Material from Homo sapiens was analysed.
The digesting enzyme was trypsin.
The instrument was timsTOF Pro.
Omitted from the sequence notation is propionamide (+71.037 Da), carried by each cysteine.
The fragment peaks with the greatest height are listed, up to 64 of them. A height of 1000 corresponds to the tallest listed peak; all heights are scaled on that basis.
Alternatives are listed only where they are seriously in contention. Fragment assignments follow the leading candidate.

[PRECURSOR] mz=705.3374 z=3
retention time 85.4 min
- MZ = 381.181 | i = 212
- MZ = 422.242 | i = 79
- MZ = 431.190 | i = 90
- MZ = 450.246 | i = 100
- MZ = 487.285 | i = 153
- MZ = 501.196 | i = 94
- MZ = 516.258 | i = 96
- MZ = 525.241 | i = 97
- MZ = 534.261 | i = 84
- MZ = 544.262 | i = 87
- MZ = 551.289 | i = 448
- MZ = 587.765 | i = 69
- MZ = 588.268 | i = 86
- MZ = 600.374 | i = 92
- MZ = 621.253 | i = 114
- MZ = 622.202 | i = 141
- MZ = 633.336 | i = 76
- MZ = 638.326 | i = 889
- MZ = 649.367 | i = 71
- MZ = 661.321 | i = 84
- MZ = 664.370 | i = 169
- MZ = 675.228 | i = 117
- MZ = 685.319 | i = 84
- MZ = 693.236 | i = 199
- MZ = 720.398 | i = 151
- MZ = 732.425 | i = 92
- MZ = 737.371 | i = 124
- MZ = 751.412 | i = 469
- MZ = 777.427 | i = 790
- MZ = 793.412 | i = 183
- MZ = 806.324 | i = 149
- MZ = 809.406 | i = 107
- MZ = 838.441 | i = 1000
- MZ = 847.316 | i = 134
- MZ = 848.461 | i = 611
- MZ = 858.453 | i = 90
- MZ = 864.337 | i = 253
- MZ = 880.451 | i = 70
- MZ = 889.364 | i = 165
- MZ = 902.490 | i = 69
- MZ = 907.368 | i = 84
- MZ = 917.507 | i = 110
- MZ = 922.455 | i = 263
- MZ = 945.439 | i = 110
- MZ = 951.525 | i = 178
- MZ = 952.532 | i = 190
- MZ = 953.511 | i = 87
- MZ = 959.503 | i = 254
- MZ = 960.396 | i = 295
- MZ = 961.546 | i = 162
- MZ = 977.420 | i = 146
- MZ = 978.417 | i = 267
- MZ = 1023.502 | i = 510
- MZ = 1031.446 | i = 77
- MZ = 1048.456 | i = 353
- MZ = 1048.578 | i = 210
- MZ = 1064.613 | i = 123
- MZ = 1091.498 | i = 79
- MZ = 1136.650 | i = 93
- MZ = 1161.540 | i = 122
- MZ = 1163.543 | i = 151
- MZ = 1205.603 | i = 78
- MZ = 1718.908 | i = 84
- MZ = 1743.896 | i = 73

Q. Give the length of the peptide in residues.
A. 19 residues in total.

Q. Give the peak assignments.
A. 381.181 = y3, 551.289 = y5, 664.370 = y6, 793.412 = y7, 922.455 = y8, 1023.502 = y9, 622.202 = b5, 693.236 = b6, 806.324 = b7, 907.368 = b8, 978.417 = b9, 1091.498 = b10, 487.285 = y5-CH4SO, 534.261 = y5-NH3, 600.374 = y6-CH4SO, 858.453 = y8-CH4SO, 959.503 = y9-CH4SO, 675.228 = b6-H2O, 889.364 = b8-H2O, 960.396 = b9-H2O

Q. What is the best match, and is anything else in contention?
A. SEM(ox)EEALTAITEELAVSM(ox)K
ID confidence: confident, 99%
Looks chimeric with: YAEEQQDLALLSISTFQR, charge 3, m/z 704.71; its peaks: 450.246 = y3, 621.253 = b5, 638.326 = y5, 751.412 = y6, 838.441 = y7, 864.337 = b7, 951.525 = y8, 977.420 = b8, 1048.456 = b9, 1064.613 = y9, 1161.540 = b10